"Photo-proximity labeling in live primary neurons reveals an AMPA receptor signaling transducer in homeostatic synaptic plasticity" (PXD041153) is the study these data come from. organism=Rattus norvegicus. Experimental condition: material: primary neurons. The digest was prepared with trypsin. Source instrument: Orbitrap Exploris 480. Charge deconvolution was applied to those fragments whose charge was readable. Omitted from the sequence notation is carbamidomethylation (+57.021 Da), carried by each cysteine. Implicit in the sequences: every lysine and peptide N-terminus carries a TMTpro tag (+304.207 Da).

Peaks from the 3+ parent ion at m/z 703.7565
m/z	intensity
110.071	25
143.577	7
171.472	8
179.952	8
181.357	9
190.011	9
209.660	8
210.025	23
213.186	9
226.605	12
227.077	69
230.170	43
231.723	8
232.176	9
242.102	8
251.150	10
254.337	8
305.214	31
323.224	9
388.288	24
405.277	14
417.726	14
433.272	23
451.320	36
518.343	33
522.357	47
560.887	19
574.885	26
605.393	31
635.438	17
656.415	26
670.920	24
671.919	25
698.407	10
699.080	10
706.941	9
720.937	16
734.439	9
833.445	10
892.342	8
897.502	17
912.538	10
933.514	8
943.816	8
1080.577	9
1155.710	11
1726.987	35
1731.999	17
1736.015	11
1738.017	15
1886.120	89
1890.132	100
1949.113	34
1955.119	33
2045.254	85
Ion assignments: 305.214 whole tag, 405.277 a1, 433.272 b1, 451.320 y1, 518.343 b4²⁺, 574.885 b5²⁺, 605.393 y3-CH4SO, 656.415 b6²⁺, 720.937 b7²⁺, 734.439 y4-CH4SO, 897.502 y5-CH4SO
Top hit: QKLGIYEAM(+15.99)K, probable, 85%
Monoisotopic mass: 2108.2485 Da; Precursor mass error: -0.4 ppm; Explained intensity: 21%; Protein: Desmoplakin (Dsp, F1LMV6); Location: 2277-2286; Species: Rattus norvegicus; Measured neutral mass: 2108.248 Da; Order not fixed by the main ion series: K2-G4, A8-M9